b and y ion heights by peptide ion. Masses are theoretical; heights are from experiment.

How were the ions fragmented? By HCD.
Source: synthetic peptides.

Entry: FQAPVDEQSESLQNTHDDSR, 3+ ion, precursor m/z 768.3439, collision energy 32
175.119	40	y1+
262.151	490	y2+
276.134	999	b2+
315.136	20	y5++
347.171	310	b3+
377.178	110	y3+
422.681	20	y7++
486.710	10	y8++
492.205	130	y4+
543.252	10	y9++
586.768	30	y10++
629.264	160	y5+
651.289	20	y11++
694.805	80	y12++
730.311	120	y6+
758.835	40	y13++
823.356	80	y14++
844.354	210	y7+
880.870	190	y15++
930.404	90	y16++
972.413	150	y8+
978.930	450	y17++
1014.449	280	y18++
1085.497	80	y9+
1172.529	160	y10+
1301.572	60	y11+
1388.604	130	y12+
1516.662	40	y13+
1645.705	10	y14+
1760.732	30	y15+

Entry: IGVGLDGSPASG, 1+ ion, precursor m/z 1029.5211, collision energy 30
163.071	30	y2+
171.113	90	b2+
234.108	30	y3+
270.181	60	b3+
327.203	260	b4+
331.161	999	y4+
418.193	110	y5+
440.287	80	b5+
555.314	160	b6+
590.242	60	y7+
699.367	180	b8+
703.326	40	y8+
760.347	70	y9+
859.416	40	y10+
867.457	60	b10+
916.437	40	y11+
954.489	40	b11+

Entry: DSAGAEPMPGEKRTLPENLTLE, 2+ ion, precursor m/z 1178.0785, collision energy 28
261.145	30	y2+
274.103	30	b3+
331.125	100	b4+
362.192	20	y3+
402.162	200	b5+
475.276	20	y4+
531.205	350	b6+
589.319	30	y5+
628.257	60	b7+
759.298	190	b8+
798.933	150	y14++
815.415	260	y7+
883.923	100	b17++
912.980	999	y16++
928.499	30	y8+
940.944	140	b18++
977.501	170	y17++
997.486	250	b19++
1013.020	70	y18++
1041.530	150	y19++
1042.415	40	b11+
1048.010	350	b20++
1077.049	90	y20++
1104.552	390	b21++
1120.565	500	y21++
1185.647	50	y10+
1313.742	60	y11+
1540.742	60	b15+
1596.859	70	y14+